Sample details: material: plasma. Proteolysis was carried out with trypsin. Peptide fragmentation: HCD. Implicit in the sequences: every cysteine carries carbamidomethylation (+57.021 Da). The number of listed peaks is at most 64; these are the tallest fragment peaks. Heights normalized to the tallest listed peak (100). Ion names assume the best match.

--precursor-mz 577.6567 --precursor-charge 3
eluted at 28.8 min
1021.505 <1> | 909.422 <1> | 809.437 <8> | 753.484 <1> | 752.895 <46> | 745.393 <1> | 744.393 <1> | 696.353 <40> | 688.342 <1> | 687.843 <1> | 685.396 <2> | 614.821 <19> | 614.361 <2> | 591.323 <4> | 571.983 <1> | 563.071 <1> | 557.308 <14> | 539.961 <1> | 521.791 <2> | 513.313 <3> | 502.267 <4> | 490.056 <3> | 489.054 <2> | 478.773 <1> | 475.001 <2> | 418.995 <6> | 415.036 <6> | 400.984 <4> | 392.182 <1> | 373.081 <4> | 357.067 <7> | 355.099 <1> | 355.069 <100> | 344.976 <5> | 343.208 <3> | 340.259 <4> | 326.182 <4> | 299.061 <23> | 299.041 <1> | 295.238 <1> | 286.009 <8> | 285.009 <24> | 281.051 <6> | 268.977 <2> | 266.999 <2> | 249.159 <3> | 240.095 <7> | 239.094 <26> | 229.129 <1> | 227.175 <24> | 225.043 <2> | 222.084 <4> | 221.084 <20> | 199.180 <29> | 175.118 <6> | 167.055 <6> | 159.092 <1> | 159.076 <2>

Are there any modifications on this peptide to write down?
No, none to report.

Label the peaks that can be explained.
175.118 is y1; 343.208 is y3; 513.313 is y5; 614.361 is y6; 685.396 is y7; 521.791 is y10++; 557.308 is y11++; 614.821 is y12++; 696.353 is y13++; 752.895 is y14++; 502.267 is y14+++; 809.437 is y15++; 539.961 is y15+++; 227.175 is b2; 340.259 is b3; 229.129 is y2-NH3; 326.182 is y3-NH3; 687.843 is y13-NH3++; 199.180 is a2; 571.983 is prec-NH3+++; 159.076 is int AS; 392.182 is int IYD; 688.342 is y13-NH3++ isotope

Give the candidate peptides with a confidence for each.
LLIYDASNRATGIPAR (secure)